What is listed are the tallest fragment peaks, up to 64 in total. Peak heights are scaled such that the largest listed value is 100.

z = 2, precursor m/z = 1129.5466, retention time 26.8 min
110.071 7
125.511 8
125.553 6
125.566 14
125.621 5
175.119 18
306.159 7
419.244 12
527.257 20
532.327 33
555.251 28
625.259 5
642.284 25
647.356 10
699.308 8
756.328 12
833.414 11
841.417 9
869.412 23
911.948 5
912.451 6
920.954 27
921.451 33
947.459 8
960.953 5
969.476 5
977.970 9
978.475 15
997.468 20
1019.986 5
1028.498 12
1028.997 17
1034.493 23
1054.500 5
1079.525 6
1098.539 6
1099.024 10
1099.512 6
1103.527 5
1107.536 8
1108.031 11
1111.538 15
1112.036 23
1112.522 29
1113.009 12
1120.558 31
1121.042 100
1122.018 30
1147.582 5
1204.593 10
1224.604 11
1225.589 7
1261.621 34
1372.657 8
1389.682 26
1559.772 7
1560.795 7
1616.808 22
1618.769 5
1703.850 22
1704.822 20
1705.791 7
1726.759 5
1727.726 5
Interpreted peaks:
y1 +R 175.12
y2 +M 306.16
y3 +L 419.24
y4 +I 532.33
y5 +D 647.36
y7 +GE 833.41
y8 +N 947.46
y9 +S 1034.49
y10 +I 1147.58
y11 +G 1204.59
y12 +G 1261.62
y13 +Q 1389.68
y15 +GI 1559.77
y16 +G 1616.81
y17 +S 1703.85
y18^2 +H 920.95
y19^2 +N 977.97
y20^2 +T 1028.50
b5 555.25
b6 +S 642.28
b7 +G 699.31
b8 +G 756.33
b9 +I 869.41
b10 +Q 997.47
b11 +G 1054.50
b13 +GI 1224.60
b18 1726.76
y13-NH3 1372.66
y18-H2O^2 911.95
y18-NH3^2 912.45
y20-NH3^2 1019.99
b6-NH3 625.26
a5 527.26
a9 841.42
a10 969.48
precursor-NH3^2 1121.04
imm. H 110.07
y18^2 M+1 921.45
y19^2 M+1 978.48
y20^2 M+1 1029.00
Match: TTTNHSGGIQGGISNGEDILMR (near certain)
Elemental formula: C91H152N30O35S; Mass error: +1.3 ppm; Bonds covered: 19 of 21; Source protein: Chorismate synthase (aroC, B2UNJ5); Location: 276-297; Taxon: Akkermansia muciniphila; Measured neutral mass: 2257.079 Da

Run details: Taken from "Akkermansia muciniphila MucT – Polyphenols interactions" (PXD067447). Sample origin: Akkermansia muciniphila ATCC BAA-835. Sample conditions: strain: MucT (ATCC BAA-835); material: cells; medium: basal medium; treatment: vehicle control; time: 21 h. Cleavage enzyme: trypsin. The fragmentation method was HCD, and the measurements were made on Orbitrap Exploris 480.